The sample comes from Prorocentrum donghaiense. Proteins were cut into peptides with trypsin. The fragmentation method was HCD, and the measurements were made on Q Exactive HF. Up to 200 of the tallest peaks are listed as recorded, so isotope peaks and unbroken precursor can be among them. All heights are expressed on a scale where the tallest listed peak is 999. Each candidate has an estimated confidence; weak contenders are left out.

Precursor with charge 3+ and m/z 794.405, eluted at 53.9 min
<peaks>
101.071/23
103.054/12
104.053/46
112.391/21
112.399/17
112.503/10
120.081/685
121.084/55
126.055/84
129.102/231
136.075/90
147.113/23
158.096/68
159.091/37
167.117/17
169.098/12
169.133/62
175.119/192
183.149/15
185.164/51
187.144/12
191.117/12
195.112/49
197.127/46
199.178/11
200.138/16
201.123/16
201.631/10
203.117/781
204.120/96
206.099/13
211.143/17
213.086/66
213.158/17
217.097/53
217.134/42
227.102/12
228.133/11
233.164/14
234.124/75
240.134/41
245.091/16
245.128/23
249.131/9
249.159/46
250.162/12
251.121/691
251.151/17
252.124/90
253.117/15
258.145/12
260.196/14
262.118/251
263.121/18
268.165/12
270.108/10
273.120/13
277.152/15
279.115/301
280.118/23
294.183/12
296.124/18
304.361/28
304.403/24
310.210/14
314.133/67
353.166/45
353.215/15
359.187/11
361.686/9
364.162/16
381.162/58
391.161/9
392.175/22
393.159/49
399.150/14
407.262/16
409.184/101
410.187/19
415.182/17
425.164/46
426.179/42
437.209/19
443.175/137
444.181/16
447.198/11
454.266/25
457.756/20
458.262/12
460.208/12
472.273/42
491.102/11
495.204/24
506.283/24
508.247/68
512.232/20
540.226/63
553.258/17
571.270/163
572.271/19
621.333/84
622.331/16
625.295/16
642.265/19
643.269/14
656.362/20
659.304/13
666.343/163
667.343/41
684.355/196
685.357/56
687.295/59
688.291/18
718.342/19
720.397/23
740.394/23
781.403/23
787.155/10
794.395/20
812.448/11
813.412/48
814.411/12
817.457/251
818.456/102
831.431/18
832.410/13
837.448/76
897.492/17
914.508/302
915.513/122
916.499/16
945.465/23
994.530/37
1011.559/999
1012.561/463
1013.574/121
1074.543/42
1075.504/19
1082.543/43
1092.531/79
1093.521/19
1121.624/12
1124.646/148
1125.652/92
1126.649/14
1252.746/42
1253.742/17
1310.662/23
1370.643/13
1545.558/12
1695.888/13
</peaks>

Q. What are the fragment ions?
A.
imm(M)	104.053
imm(F)	120.081
imm(F) M+1	121.084
y(1)-NH3	158.096
PP-CO internal	167.117
PV-CO internal	169.133
y(1)	175.119
LP-CO internal	183.149
VL-CO internal	185.164
PP internal	195.112
PV internal	197.127
LP internal	211.143
PD internal	213.086
VL internal	213.158
FP-CO internal	217.134
FN-CO internal	234.124
EK-H2O internal	240.134
FP internal	245.128
a(2)	251.121
a(2) M+1	252.124
EK internal	258.145
FN internal	262.118
FN internal M+1	263.121
y(2)-NH3	273.120
b(2)	279.115
b(2) M+1	280.118
PPV internal	294.183
PDT-H2O internal	296.124
PVL internal	310.210
PDT internal	314.133
MFN internal	393.159
PPVL internal	407.262
FNF internal	409.184
FNF internal M+1	410.187
b(3)	426.179
y(3)	437.209
PDTE internal	443.175
PDTE internal M+1	444.181
y(8)²⁺	457.756
y(8)²⁺ M+1	458.262
TEKL internal	472.273
y(9)²⁺	506.283
y(4)	508.247
a(4)	512.232
b(4)	540.226
PDTEK internal	571.270
PDTEK internal M+1	572.271
y(5)	621.333
y(5) M+1	622.331
PDTEKL internal	684.355
PDTEKL internal M+1	685.357
b(5)	687.295
y(6)	720.397
y(7)	817.457
y(7) M+1	818.456
y(8)-NH3	897.492
y(8)	914.508
y(8) M+1	915.513
y(9)-NH3	994.530
y(9)	1011.559
y(9) M+1	1012.561
y(10)	1124.646
y(10) M+1	1125.652
y(10) M+2	1126.649
y(11)	1252.746
y(11) M+1	1253.742
b(11)	1370.643

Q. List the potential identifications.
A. FMFNFPDTEKLPPPVLAFDR (prob. 99%)